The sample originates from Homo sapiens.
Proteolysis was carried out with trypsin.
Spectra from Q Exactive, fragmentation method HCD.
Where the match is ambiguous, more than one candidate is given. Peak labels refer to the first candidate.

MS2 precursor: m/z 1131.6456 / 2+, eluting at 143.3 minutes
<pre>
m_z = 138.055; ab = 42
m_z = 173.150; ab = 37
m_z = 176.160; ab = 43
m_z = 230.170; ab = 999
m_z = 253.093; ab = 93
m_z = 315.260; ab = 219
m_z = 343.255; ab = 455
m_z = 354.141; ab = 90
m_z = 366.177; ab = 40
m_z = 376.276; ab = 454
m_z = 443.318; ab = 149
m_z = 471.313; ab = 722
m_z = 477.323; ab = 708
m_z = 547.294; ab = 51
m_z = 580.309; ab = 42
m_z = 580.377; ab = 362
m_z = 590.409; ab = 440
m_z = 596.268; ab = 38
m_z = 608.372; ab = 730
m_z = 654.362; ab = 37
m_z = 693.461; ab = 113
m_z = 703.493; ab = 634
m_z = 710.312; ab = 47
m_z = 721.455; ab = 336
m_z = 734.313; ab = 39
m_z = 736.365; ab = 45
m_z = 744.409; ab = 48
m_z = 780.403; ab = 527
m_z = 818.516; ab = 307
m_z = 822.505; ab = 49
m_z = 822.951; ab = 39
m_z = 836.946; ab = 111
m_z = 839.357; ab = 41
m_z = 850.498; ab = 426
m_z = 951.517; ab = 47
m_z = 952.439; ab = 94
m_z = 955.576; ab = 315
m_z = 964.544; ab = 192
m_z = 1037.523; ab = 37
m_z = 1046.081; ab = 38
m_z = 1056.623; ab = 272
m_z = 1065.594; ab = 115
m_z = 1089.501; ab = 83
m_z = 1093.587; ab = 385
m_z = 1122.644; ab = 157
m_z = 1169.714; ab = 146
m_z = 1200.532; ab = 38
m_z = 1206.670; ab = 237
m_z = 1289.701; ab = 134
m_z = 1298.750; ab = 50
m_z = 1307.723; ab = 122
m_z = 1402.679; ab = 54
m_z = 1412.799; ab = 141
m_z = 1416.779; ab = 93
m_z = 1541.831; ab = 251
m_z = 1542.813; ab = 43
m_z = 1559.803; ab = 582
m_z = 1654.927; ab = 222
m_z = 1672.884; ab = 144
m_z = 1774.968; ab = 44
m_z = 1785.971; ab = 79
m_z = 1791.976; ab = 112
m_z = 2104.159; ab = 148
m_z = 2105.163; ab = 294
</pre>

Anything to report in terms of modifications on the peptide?
Yes, namely a TMT 6/10/11-plex tag on the N-terminus and a TMT 6/10/11-plex tag on K15.

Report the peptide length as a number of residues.
15 amino acid residues.

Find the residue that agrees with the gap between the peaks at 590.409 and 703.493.
The peaks are 113.084 apart, matching leucine or isoleucine (L/I) with residue mass 113.084.

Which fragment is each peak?
376.276 → y1
477.323 → y2
590.409 → y3
703.493 → y4
818.516 → y5
955.576 → y6
1056.623 → y7
1169.714 → y8
1298.750 → y9
1412.799 → y10
1541.831 → y11
1654.927 → y12
1791.976 → y13
343.255 → b1
471.313 → b2
608.372 → b3
721.455 → b4
850.498 → b5
964.544 → b6
1093.587 → b7
547.294 → b7++
1206.670 → b8
1307.723 → b9
654.362 → b9++
1559.803 → b11
780.403 → b11++
1672.884 → b12
836.946 → b12++
1785.971 → b13
1774.968 → y13-NH3
951.517 → y14-H2O++
1289.701 → b9-H2O
315.260 → a1
443.318 → a2
580.377 → a3
693.461 → a4
822.505 → a5
1065.594 → a7
1122.644 → parent-H2O++
253.093 → internal HD
354.141 → internal THD
366.177 → internal HDI
230.170 → whole tag

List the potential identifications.
* (+229.16)-LQHLENELTHDIITK(+229.16): 99%

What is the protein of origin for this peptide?
Alpha-1-antitrypsin (SERPINA1, P01009), residues 284 to 298.

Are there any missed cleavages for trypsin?
Missed cleavages: none.

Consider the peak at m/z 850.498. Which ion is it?
m/z 850.498: b5, the first 5 residues (LQHLE), charge 1+.

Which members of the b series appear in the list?
b1, b2, b3, b4, b5, b6, b7, b8, b9, b11, b12 and b13.